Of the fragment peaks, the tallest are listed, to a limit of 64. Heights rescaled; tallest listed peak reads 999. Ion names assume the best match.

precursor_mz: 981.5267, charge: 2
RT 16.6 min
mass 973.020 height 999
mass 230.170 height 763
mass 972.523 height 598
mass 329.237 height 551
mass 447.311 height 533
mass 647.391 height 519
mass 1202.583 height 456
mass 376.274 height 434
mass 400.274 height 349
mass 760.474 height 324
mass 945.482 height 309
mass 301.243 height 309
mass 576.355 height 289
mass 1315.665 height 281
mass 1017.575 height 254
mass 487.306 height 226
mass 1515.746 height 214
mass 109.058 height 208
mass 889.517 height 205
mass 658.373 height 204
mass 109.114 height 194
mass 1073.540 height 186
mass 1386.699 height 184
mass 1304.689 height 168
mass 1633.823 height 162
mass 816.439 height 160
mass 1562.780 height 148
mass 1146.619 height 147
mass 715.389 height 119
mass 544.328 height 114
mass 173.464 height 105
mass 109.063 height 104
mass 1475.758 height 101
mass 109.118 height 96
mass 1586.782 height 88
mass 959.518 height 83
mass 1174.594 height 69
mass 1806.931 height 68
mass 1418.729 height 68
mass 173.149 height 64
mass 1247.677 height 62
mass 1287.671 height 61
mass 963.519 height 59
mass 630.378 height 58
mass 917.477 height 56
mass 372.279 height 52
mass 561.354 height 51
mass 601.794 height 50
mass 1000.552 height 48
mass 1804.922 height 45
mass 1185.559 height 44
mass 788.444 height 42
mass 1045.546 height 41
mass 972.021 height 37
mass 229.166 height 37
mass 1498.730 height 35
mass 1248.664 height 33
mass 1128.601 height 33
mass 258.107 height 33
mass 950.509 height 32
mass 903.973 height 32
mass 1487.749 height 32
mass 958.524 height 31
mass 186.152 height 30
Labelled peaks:
* 376.274 = y_1 +K[TMT6plex]
* 447.311 = y_2 +A
* 576.355 = y_3 +E
* 647.391 = y_4 +A
* 760.474 = y_5 +I
* 889.517 = y_6 +E
* 1017.575 = y_7 +Q
* 1146.619 = y_8 +E
* 1304.689 = y_10 +GT
* 1418.729 = y_11 +N
* 1475.758 = y_12 +G
* 1562.780 = y_13 +S
* 1633.823 = y_14 +A
* 329.237 = b_1 +[TMT6plex]-V
* 400.274 = b_2 +A
* 487.306 = b_3 +S
* 544.328 = b_4 +G
* 658.373 = b_5 +N
* 715.389 = b_6 +G
* 816.439 = b_7 +T
* 945.482 = b_8 +E
* 1073.540 = b_9 +Q
* 1202.583 = b_10 +E
* 1315.665 = b_11 +I
* 1386.699 = b_12 +A
* 1515.746 = b_13 +E
* 1586.782 = b_14 +A
* 1000.552 = y_7-NH3
* 1128.601 = y_8-H2O
* 1287.671 = y_10-NH3
* 1185.559 = b_10-NH3
* 1498.730 = b_13-NH3
* 301.243 = a_1
* 372.279 = a_2
* 630.378 = a_5
* 788.444 = a_7
* 1045.546 = a_9
* 1174.594 = a_10
* 1487.749 = a_13
* 972.523 = precursor-H2O²⁺
* 973.020 = precursor-NH3²⁺
* 258.107 = internal EQ
* 230.170 = tag ion
Peptide: [TMT6plex]-VASGNGTEQEIAEAK[TMT6plex] [near certain]
PTMs: a TMT 6/10/11-plex tag on the N-terminus and a TMT 6/10/11-plex tag on K15; Molecular formula: C77[13C]8H142N20[15N]2O30; Theoretical neutral mass: 1961.0471 Da; Intensity explained: 87%; Bond coverage: 14 of 14; Source protein: ATP synthase subunit delta, mitochondrial (CTHT_0024170, G0S5B0); Location: 137-151; Taxon: Chaetomium thermophilum

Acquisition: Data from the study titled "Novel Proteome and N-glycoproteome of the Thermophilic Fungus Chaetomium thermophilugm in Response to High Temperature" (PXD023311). Species sampled: Thermochaetoides thermophila. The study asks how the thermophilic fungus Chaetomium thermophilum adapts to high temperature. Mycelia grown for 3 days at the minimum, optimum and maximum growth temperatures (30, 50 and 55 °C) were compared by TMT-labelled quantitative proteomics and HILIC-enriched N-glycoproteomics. Sample details: strain: CGMCC 3.17990; material: mycelium; medium: CCM medium; time: 3 days growth; temperature: 30, 50 and 55 °C mixed in one TMT set; fraction: 3. Proteolysis was carried out with trypsin. Run on Q Exactive Plus, fragmented with HCD.